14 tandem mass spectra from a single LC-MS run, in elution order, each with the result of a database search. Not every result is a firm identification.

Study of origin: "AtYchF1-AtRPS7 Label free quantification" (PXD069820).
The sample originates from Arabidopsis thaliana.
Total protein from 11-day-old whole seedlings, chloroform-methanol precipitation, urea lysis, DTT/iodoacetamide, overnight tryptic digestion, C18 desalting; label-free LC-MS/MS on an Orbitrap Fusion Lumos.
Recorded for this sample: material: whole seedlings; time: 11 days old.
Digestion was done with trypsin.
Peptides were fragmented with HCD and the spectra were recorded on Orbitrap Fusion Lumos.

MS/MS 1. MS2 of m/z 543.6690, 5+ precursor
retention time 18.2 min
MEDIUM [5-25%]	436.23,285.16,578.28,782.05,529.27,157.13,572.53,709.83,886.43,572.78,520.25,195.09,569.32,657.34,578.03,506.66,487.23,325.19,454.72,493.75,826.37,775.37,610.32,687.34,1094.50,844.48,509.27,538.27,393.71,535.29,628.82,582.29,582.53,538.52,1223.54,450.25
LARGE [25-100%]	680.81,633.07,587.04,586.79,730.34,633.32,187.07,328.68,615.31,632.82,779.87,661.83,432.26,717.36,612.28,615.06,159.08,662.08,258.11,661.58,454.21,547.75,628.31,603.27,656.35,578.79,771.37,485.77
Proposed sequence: ADAIGHHIQNVVVHEGEHDSHGSIR [secure, 99%]
Mass error: +0.6 ppm
Bond coverage: 15 of 24
Measured neutral mass: 2713.309 Da
Peptide ends: one end was not made by the enzyme
Assigned peaks:
* 159.08 = a2
* 187.07 = b2
* 195.09 = int. GH
* 258.11 = b3
* 285.16 = y5++
* 328.68 = y6++
* 432.26 = y4
* 454.21 = y12+++
* 454.72 = y8++
* 487.23 = y13+++
* 520.25 = y14+++
* 547.75 = y10++
* 569.32 = y5
* 578.79 = b11++
* 603.27 = y11-H2O++
* 612.28 = y11++
* 656.35 = y6
* 680.81 = y12++
* 717.36 = y19+++
* 730.34 = y13++
* 771.37 = y7
* 779.87 = y14++
* 782.05 = y21+++
* 886.43 = y16++
* 1094.50 = y10
* 1223.54 = y11

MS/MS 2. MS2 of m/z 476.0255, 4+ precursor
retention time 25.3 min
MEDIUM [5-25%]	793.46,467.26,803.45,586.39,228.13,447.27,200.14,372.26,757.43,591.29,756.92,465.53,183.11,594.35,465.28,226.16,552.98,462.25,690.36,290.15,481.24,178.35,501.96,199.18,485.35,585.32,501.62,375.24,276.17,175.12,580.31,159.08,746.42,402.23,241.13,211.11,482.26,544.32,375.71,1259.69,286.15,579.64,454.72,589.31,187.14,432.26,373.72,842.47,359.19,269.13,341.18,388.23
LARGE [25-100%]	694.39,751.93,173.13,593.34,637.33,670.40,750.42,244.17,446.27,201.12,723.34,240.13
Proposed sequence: LNK(+43.01)YGRPLLGC(+57.02)TIKPK [probable, 85%]
Mass error: +0.6 ppm
Bond coverage: 9 of 15
Measured neutral mass: 1900.073 Da
Assigned peaks:
* 200.14 = a2
* 211.11 = b2-NH3
* 226.16 = y2-H2O
* 228.13 = b2
* 244.17 = y2
* 372.26 = y3
* 373.72 = y6++
* 402.23 = y7++
* 447.27 = y12+++
* 485.35 = y4
* 501.62 = y13+++
* 501.96 = y13+++ 13C
* 586.39 = y5
* 670.40 = y12++
* 746.42 = y6
* 751.93 = y13++
* 803.45 = y7

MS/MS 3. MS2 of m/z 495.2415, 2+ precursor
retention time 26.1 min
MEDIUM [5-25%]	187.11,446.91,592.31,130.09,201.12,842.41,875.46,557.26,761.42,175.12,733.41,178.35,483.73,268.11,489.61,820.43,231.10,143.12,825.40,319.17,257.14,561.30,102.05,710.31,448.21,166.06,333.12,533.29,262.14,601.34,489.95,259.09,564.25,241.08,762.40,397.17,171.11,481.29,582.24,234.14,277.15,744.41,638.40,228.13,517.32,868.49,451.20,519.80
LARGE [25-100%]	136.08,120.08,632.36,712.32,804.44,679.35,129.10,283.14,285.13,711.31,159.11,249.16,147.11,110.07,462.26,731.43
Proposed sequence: YFSQMVSK [uncertain, 40%] / FYSNMLSK [outside chance, 25%]
Measured neutral mass: 988.468 Da
Assigned peaks under the best match:
* 120.08 = F immonium
* 129.10 = y1-H2O
* 130.09 = y1-NH3
* 136.08 = Y immonium
* 147.11 = y1
* 234.14 = y2
* 283.14 = a2
* 592.31 = y5
* 679.35 = y6

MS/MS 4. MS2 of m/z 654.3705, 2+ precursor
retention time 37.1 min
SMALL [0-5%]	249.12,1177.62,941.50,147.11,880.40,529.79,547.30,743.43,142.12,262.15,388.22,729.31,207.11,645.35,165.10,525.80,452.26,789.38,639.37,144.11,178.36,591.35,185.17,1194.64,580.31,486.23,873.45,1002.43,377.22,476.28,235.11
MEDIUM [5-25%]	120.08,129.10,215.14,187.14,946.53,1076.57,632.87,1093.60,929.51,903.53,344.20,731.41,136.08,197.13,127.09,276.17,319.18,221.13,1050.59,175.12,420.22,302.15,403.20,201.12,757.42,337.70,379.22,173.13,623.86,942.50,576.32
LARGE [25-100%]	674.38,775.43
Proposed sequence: ITFK(+43.01)TPTTLSR [probable, 90%]
Mass error: +1.5 ppm
Bond coverage: 9 of 10
Measured neutral mass: 1306.726 Da
Assigned peaks:
* 120.08 = F immonium
* 173.13 = int. LS-CO
* 175.12 = y1
* 187.14 = a2
* 197.13 = b2-H2O
* 201.12 = int. LS
* 215.14 = b2
* 221.13 = int. TF-CO
* 249.12 = int. TF
* 262.15 = y2
* 319.18 = int. FK(+43.01)
* 337.70 = y6++
* 344.20 = b3-H2O
* 388.22 = y7++
* 420.22 = int. TFK(+43.01)
* 476.28 = y4
* 547.30 = y9++
* 674.38 = y6
* 731.41 = b6
* 757.42 = y7-H2O
* 775.43 = y7
* 929.51 = y8-NH3
* 946.53 = y8
* 1076.57 = y9-NH3
* 1093.60 = y9
* 1177.62 = y10-NH3
* 1194.64 = y10

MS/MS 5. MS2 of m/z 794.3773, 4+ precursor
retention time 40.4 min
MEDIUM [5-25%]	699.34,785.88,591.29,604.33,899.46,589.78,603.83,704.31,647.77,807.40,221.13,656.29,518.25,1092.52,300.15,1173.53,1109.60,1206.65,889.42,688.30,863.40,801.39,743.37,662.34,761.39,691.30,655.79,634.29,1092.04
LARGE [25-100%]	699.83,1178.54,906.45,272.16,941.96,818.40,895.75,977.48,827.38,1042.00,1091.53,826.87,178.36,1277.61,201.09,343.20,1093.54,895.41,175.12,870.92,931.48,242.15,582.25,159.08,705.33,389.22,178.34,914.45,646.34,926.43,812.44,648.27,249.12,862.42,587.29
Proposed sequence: TGLAFPHTSHC(+57.02)LASGDMLVSC(+57.02)LGDKEGNAK via the M+1 peak [secure, 99%]
Bond coverage: 15 of 29
Measured neutral mass: 3173.480 Da (M+1 peak)
Assigned peaks:
* 159.08 = b2
* 242.15 = int. GLA
* 272.16 = b3
* 343.20 = b4
* 389.22 = y4
* 518.25 = y5
* 589.78 = y11++
* 646.34 = y6
* 743.37 = y7-H2O
* 761.39 = y7
* 801.39 = y8-NH3
* 818.40 = y8
* 826.87 = b16++
* 827.38 = b16++ 13C
* 895.41 = y25+++
* 895.75 = y25+++ 13C
* 914.45 = y9-NH3
* 926.43 = y18++
* 931.48 = y9
* 1042.00 = b20++
* 1091.53 = y10
* 1178.54 = y11
* 1277.61 = y12

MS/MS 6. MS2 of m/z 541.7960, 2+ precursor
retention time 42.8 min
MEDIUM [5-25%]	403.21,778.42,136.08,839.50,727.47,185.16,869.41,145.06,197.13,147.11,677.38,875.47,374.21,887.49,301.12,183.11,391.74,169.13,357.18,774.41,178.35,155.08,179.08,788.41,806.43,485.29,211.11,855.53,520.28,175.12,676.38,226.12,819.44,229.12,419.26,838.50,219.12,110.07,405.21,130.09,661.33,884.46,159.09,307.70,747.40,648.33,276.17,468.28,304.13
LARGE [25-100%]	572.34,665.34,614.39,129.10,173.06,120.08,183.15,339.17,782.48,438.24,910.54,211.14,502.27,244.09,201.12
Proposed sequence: (+43.01)-EAGPLPGLGTK [probable, 90%]
Mass error: +0.6 ppm
Bond coverage: 5 of 10
Measured neutral mass: 1081.577 Da
Assigned peaks:
* 129.10 = y1-H2O
* 130.09 = y1-NH3
* 145.06 = a1
* 147.11 = y1
* 173.06 = b1
* 226.12 = int. AGP
* 244.09 = b2
* 301.12 = b3
* 391.74 = y8++
* 572.34 = y6
* 782.48 = y8
* 839.50 = y9
* 910.54 = y10

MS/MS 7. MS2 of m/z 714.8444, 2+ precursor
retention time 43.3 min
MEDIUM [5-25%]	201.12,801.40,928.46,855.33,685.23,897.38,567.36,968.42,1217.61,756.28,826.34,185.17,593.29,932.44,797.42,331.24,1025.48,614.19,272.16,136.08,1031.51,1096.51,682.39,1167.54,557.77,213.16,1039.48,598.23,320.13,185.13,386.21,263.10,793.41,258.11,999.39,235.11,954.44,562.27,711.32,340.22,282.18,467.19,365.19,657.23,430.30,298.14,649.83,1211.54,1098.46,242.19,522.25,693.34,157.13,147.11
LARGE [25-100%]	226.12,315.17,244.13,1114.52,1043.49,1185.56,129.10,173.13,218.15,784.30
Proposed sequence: (+43.01)-SLAADMDDHVLKA [probable, 90%]
Mass error: +1.9 ppm
Bond coverage: 11 of 12
Measured neutral mass: 1427.674 Da
Assigned peaks:
* 157.13 = int. LA-CO
* 185.13 = int. LA
* 185.17 = int. VL-CO
* 201.12 = y2-NH3
* 213.16 = int. VL
* 218.15 = y2
* 226.12 = b2-H2O
* 242.19 = int. LK
* 244.13 = b2
* 258.11 = int. AAD
* 315.17 = b3
* 331.24 = y3
* 386.21 = b4
* 430.30 = y4
* 467.19 = int. DDHV
* 522.25 = y9++
* 557.77 = y10++
* 567.36 = y5
* 593.29 = y11++
* 649.83 = y12++
* 682.39 = y6
* 797.42 = y7
* 928.46 = y8
* 999.39 = b9
* 1025.48 = y9-H2O
* 1043.49 = y9
* 1096.51 = y10-H2O
* 1098.46 = b10
* 1114.52 = y10
* 1167.54 = y11-H2O
* 1185.56 = y11
* 1211.54 = b11

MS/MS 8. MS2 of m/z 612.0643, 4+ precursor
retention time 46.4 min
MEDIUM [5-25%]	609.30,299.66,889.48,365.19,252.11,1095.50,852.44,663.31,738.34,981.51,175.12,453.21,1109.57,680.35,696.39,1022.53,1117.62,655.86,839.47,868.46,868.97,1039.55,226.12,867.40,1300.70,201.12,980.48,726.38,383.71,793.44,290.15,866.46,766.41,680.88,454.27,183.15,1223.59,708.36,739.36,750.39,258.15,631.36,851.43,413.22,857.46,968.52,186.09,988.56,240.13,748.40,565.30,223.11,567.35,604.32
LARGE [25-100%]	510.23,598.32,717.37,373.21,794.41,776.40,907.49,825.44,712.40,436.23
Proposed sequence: (+57.02)-EISMPNGLLPLKDIEEVGYDR [favoured, 65%]
Measured neutral mass: 2444.228 Da
Assigned peaks:
* 175.12 = y1
* 290.15 = y2
* 453.21 = y3
* 454.27 = int. PLKD
* 510.23 = y4
* 567.35 = int. PLKDI
* 609.30 = y5
* 696.39 = int. PLKDIE
* 708.36 = y12-H2O++
* 717.37 = y12++
* 738.34 = y6
* 867.40 = y7
* 968.52 = b17++
* 980.48 = y8
* 1095.50 = y9
* 1109.57 = b10
* 1223.59 = y10

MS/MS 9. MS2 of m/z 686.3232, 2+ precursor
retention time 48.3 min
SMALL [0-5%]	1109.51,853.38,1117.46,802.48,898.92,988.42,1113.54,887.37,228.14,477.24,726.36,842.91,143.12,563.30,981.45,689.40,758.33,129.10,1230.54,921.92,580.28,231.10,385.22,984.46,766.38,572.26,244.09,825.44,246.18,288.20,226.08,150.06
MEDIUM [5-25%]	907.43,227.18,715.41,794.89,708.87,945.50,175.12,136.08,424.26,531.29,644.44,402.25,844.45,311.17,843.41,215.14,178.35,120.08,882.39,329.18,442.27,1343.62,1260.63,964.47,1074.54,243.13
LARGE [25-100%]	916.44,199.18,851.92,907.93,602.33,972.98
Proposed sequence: IDDHVAC(+57.02)AVAGIM [favoured, 65%]
Measured neutral mass: 1370.632 Da
Assigned peaks:
* 150.06 = y1
* 580.28 = b5
* 882.39 = b8
* 981.45 = b9
* 1109.51 = b11

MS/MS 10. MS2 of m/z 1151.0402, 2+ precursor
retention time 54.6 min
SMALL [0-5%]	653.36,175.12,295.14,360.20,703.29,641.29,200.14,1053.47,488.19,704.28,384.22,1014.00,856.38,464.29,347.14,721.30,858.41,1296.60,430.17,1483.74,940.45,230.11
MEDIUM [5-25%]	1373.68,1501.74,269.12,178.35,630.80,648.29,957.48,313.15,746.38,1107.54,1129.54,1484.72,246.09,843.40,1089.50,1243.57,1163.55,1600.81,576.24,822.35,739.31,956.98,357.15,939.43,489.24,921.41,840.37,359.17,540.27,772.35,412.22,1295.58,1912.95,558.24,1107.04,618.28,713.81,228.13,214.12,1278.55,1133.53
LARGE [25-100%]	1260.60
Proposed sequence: MGGTTQYTVNNQMVNATLMNI [probable, 90%]
Mass error: +2.6 ppm
Bond coverage: 8 of 20
Measured neutral mass: 2300.066 Da
Peptide ends: one end was not made by the enzyme
Assigned peaks:
* 246.09 = b3
* 347.14 = b4
* 430.17 = b5-H2O
* 558.24 = b6-H2O
* 576.24 = b6
* 721.30 = b7-H2O
* 739.31 = b7
* 822.35 = b8-H2O
* 840.37 = b8
* 921.41 = b9-H2O
* 939.43 = b9
* 1053.47 = b10
* 1278.55 = b12-NH3
* 1295.58 = b12

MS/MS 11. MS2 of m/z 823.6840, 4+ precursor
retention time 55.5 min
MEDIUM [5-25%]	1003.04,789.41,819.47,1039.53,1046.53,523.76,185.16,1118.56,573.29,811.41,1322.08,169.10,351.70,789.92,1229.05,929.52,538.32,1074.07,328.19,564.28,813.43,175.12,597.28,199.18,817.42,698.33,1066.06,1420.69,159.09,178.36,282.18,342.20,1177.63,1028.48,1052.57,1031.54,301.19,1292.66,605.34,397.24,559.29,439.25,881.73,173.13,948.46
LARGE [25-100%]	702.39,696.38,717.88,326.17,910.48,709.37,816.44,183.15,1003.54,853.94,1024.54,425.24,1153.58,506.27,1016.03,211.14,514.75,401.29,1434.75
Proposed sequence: LSGGDHIHAGTVVGK(+43.01)LEGDRESTLGFVDLLR [outside chance, 35%]
Measured neutral mass: 3290.707 Da
Assigned peaks:
* 173.13 = a2
* 175.12 = y1
* 328.19 = int. VDL
* 342.20 = int. DLL
* 401.29 = y3
* 514.75 = b11-H2O++
* 523.76 = b11++
* 564.28 = b12-H2O++
* 573.29 = b12++
* 789.41 = y14++
* 819.47 = y7
* 853.94 = y15++
* 910.48 = y16++
* 1016.03 = y18-NH3++
* 1024.54 = y18++
* 1028.48 = b11-H2O
* 1074.07 = y19++

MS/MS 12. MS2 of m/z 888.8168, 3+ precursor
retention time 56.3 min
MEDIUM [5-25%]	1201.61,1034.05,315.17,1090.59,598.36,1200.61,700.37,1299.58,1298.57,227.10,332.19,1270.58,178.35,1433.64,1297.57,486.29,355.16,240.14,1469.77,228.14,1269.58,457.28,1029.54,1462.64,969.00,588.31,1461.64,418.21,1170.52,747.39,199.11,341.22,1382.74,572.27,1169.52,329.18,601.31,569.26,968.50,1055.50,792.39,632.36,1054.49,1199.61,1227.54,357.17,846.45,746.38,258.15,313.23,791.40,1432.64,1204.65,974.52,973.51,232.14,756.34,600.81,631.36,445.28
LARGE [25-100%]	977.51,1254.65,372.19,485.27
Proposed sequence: (+43.01)-TLGGILLPSTAQSKPQGGEVVAVGEGR [probable, 90%]
Mass error: +1.6 ppm
Bond coverage: 13 of 26
Measured neutral mass: 2663.429 Da
Assigned peaks:
* 228.14 = int. LGG
* 232.14 = y2
* 240.14 = b2-H2O
* 258.15 = b2
* 315.17 = b3
* 341.22 = int. LGGI
* 372.19 = b4
* 418.21 = y4
* 457.28 = a5
* 485.27 = b5
* 572.27 = int. PSTAQS
* 588.31 = y6
* 598.36 = b6
* 968.50 = y20-H2O++
* 969.00 = y20-NH3++
* 977.51 = y20++
* 1029.54 = y11
* 1034.05 = y21++
* 1090.59 = y22++
* 1254.65 = y13
* 1382.74 = y14
* 1469.77 = y15

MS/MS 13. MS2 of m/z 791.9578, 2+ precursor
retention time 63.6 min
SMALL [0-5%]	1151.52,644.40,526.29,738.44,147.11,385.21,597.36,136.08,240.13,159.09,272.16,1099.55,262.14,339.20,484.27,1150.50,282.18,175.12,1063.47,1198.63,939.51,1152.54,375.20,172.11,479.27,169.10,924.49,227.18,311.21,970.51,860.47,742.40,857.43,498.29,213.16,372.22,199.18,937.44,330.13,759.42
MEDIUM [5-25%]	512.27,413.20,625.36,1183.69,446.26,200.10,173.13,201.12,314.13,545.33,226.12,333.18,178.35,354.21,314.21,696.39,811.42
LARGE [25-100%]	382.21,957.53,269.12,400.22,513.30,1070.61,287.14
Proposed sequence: (+43.01)-GVSLLLPTDVVIADK [probable, 90%]
Mass error: +2.1 ppm
Bond coverage: 13 of 14
Measured neutral mass: 1581.901 Da
Assigned peaks:
* 147.11 = y1
* 172.11 = a2
* 173.13 = int. SL-CO
* 199.18 = int. LL-CO
* 200.10 = b2
* 201.12 = int. SL
* 213.16 = int. VI
* 227.18 = int. LL
* 262.14 = y2
* 269.12 = b3-H2O
* 287.14 = b3
* 314.13 = int. PTD
* 314.21 = int. SLL
* 333.18 = y3
* 372.22 = a4
* 382.21 = b4-H2O
* 400.22 = b4
* 413.20 = int. PTDV
* 446.26 = y4
* 479.27 = y9++
* 512.27 = int. PTDVV
* 513.30 = b5
* 545.33 = y5
* 625.36 = int. PTDVVI
* 644.40 = y6
* 742.40 = y7-NH3
* 759.42 = y7
* 860.47 = y8
* 939.51 = b9
* 957.53 = y9
* 1070.61 = y10
* 1183.69 = y11

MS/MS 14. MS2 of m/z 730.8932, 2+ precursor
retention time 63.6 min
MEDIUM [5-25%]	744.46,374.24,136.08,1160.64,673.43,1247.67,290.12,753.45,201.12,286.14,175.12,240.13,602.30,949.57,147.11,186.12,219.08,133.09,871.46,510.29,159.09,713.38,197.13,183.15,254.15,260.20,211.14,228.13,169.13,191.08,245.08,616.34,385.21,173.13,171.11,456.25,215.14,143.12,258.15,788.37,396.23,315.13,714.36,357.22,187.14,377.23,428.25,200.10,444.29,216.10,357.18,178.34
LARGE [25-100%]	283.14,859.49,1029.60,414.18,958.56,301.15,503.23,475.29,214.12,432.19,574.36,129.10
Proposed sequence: (+43.01)-GISMAVDAVVTNLK [probable, 90%]
Mass error: +0.9 ppm
Bond coverage: 12 of 13
Measured neutral mass: 1459.772 Da
Assigned peaks:
* 129.10 = y1-H2O
* 143.12 = int. AV-CO
* 147.11 = y1
* 171.11 = int. AV
* 173.13 = int. IS-CO
* 186.12 = a2
* 191.08 = int. SM-CO
* 201.12 = int. IS
* 214.12 = b2
* 216.10 = int. TN
* 219.08 = int. SM
* 228.13 = int. NL
* 260.20 = y2
* 283.14 = b3-H2O
* 286.14 = int. AVD
* 290.12 = int. SMA
* 301.15 = b3
* 357.18 = int. AVDA
* 357.22 = y3-NH3
* 374.24 = y3
* 385.21 = int. VDAV
* 414.18 = b4-H2O
* 428.25 = int. VTNL
* 432.19 = b4
* 475.29 = y4
* 503.23 = b5
* 574.36 = y5
* 602.30 = b6
* 673.43 = y6
* 744.46 = y7
* 788.37 = b8
* 859.49 = y8
* 958.56 = y9
* 1029.60 = y10
* 1160.64 = y11
* 1247.67 = y12